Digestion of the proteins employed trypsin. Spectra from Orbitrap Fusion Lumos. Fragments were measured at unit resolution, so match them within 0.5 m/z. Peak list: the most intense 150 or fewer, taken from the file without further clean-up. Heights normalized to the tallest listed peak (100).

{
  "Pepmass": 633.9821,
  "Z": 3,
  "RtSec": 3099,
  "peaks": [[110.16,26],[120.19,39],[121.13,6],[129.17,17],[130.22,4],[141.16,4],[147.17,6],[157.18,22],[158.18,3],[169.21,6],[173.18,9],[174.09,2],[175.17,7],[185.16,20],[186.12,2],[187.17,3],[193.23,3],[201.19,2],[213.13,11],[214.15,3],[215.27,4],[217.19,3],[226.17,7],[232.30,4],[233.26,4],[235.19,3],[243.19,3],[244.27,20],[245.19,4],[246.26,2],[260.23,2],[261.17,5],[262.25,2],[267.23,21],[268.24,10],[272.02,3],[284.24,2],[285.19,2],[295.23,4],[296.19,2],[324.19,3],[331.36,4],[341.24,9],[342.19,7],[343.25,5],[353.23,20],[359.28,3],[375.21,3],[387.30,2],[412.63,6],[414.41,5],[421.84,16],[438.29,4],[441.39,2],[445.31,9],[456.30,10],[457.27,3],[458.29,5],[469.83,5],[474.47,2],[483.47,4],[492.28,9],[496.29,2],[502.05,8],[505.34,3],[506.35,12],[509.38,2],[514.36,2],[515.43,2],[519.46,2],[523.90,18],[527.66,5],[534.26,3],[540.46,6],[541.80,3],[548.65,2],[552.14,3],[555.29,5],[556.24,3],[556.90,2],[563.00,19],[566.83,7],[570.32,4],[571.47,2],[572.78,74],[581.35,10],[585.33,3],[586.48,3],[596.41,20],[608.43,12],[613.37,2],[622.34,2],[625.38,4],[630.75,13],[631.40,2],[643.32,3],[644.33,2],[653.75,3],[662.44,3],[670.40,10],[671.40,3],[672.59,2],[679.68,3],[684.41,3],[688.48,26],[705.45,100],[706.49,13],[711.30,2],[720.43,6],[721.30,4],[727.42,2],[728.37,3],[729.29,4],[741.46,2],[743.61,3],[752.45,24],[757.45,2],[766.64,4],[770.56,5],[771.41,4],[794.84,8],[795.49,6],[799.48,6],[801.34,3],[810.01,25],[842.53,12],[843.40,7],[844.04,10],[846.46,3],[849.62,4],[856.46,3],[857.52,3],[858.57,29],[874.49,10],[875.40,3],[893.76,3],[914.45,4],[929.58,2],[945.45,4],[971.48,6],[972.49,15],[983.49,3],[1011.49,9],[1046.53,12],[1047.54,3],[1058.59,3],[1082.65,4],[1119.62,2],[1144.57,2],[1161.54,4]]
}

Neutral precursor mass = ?
Applying (m/z − 1.00728) × 3 yields 1898.924 Da.

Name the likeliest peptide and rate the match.
#1 IAPDKDVDGFHPYNVGR, 99%

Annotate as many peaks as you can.
m/z 705.45: y6+
m/z 572.78: y15+++
m/z 120.19: imm. F
m/z 858.57: y15++
m/z 110.16: imm. H
m/z 688.48: y12++ or y6-NH3+
m/z 810.01: y14++
m/z 752.45: y13++
m/z 157.18: a2+ or y1-H2O+
m/z 353.23: y6++
m/z 185.16: b2+
m/z 596.41: y16+++
m/z 523.90: y9++
m/z 421.84: y7++
m/z 630.75: y11++
m/z 706.49: y6+ 13C
m/z 842.53: y7+
m/z 1046.53: y9+
m/z 608.43: y5+
m/z 581.35: y10++
m/z 456.30: b9++
m/z 445.31: y4+
m/z 843.40: y7+ 13C
m/z 175.17: y1+
m/z 1161.54: y10+
m/z 232.30: y2+
m/z 331.36: y3+
m/z 1047.54: y9+ 13C
m/z 1058.59: b10+